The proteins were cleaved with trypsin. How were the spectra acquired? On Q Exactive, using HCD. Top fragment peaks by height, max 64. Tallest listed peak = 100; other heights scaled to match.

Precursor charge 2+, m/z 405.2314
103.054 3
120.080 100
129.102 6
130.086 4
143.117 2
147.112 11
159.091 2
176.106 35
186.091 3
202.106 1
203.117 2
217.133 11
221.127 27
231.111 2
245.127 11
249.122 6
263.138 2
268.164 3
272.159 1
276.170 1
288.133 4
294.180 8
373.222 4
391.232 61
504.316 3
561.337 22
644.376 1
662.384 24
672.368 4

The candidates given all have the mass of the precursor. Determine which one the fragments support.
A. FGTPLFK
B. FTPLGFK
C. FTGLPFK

C
Count of matched b and y ions: 4 for A, 5 for B and 7 for C.

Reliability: almost certain, 99%
Marked peaks: 147.11 is y(1)+ +K | 294.18 is y(2)+ +F | 391.23 is y(3)+ +P | 504.32 is y(4)+ +L | 561.34 is y(5)+ +G | 662.38 is y(6)+ +T | 249.12 is b(2)+ +FT | 129.10 is y(1)-H2O+ | 130.09 is y(1)-NH3+ | 276.17 is y(2)-H2O+ | 373.22 is y(3)-H2O+ | 644.38 is y(6)-H2O+ | 231.11 is b(2)-H2O+ | 288.13 is b(3)-H2O+ | 221.13 is a(2)+ | 217.13 is internal-PF-CO | 245.13 is internal-PF | 268.16 is internal-GLP | 272.16 is internal-TGL | 120.08 is imm. F